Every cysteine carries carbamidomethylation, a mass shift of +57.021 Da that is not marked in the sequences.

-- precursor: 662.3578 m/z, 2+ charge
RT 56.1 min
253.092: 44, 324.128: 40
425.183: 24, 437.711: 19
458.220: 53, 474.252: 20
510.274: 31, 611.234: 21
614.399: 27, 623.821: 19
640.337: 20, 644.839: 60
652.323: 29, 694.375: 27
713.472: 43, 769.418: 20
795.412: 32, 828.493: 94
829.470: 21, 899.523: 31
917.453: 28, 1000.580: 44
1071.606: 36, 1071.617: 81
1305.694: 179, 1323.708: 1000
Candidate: DHATADVVGLGLR
Posterior probability: 99%
Modified residues: none
Chemical formula: C56H94N18O19
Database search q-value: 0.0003
Peak identities: 614.40 y6; 713.47 y7; 828.49 y8; 899.52 y9; 1000.58 y10; 1071.62 y11; 253.09 b2; 324.13 b3; 425.18 b4; 611.23 b6; 1323.71 parent

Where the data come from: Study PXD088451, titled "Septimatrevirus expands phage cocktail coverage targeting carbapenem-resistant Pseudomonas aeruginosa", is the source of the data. Proteins were proteolysed with trypsin. Spectra were acquired on timsTOF HT.